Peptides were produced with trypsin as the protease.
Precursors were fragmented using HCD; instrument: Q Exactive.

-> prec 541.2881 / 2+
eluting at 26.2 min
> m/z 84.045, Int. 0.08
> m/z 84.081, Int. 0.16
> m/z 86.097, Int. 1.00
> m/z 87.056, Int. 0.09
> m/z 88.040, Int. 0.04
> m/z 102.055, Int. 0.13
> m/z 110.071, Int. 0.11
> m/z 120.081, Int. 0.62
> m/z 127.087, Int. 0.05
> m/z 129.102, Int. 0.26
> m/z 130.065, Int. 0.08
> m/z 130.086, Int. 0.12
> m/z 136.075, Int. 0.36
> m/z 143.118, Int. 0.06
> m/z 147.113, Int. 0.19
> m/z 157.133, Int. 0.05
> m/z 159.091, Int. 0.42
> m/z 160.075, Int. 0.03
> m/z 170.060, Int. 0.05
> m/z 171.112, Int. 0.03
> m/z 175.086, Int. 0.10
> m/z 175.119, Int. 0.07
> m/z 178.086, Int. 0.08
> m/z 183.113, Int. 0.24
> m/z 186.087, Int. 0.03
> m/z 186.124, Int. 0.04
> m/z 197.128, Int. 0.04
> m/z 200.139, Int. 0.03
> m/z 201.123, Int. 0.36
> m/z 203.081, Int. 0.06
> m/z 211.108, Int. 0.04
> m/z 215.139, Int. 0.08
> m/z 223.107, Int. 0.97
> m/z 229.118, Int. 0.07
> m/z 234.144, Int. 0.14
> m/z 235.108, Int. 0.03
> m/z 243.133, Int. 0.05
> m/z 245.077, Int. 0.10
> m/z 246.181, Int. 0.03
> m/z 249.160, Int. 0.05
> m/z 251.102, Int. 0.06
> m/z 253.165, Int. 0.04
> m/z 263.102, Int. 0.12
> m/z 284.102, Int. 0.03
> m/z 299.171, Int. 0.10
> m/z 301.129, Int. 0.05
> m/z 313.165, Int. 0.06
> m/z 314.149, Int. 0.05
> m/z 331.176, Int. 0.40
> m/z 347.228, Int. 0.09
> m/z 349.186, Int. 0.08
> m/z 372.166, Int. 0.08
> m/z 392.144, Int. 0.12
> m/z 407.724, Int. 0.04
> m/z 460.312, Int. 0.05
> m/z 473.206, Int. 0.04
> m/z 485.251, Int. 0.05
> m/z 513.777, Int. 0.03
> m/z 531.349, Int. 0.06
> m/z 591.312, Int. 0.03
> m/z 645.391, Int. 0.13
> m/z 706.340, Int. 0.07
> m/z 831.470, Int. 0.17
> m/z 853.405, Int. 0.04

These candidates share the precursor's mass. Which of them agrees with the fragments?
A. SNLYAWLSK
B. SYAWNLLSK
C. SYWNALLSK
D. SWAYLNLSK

Final answer: C, SYWNALLSK.

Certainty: confident, 99%
Annotation:
86.097 imm L/I
223.107 a2
159.091 imm W
136.075 imm Y
201.123 internal LS
129.102 y1-H2O
183.113 internal LS-H2O
147.113 y1
831.470 y7
84.081 imm K-NH3
234.144 y2
645.391 y6
130.086 y1-NH3
299.171 internal NAL
87.056 imm N
347.228 y3
372.166 internal WNA
251.102 b2
531.349 y5
460.312 y4
485.251 internal WNAL
301.129 internal WN
407.724 y7-NH3(2+)
186.087 internal NA